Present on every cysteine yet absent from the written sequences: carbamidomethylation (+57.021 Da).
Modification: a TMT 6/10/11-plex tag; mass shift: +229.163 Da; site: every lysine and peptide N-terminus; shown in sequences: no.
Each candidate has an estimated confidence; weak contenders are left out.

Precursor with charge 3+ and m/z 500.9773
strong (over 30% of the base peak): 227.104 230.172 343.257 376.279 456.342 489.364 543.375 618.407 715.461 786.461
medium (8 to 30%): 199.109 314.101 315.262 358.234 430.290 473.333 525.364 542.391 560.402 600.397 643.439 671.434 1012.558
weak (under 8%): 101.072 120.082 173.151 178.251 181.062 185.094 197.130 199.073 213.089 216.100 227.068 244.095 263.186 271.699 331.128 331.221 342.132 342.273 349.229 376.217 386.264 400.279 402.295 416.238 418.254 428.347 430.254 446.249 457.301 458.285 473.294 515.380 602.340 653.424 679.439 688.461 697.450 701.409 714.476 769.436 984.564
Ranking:
* ILSQDPEIK: 99%
Chemical formula: C62[13C]8H119N13[15N]2O20; Explained intensity: 83%; Bond coverage: 8 of 8; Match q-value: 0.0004; Taxon: Desulfitobacterium hafniense; Precursor neutral mass: 1499.910 Da
Peak assignments: imm(Q) 101.072, internal-DP-CO 185.094, internal-PE-CO 199.109, internal-DP 213.089, internal-SQ 216.100, internal-PE 227.104, cleaved tag 230.172, internal-QD 244.095, a1 315.262, internal-SQD 331.128, internal-DPE 342.132, b1 343.257, y4-H2O++ 349.229, y4++ 358.234, y1 376.279, a2 428.347, b2 456.342, y2 489.364, a3 515.380, b3-H2O 525.364, b3 543.375, y3-H2O 600.397, y3 618.407, a4 643.439, b4-H2O 653.424, b4 671.434, y4-H2O 697.450, y4 715.461, b5-NH3 769.436, b5 786.461, a7 984.564, b7 1012.558

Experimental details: The sample was obtained from Desulfitobacterium hafniense DCB-2. Experimental condition: strain: DCB-2; material: cells; extract: OFF-Gel peptide fraction; fraction: 02. Digest: trypsin. Fragmentation was carried out by HCD, with Orbitrap Fusion Lumos as the instrument.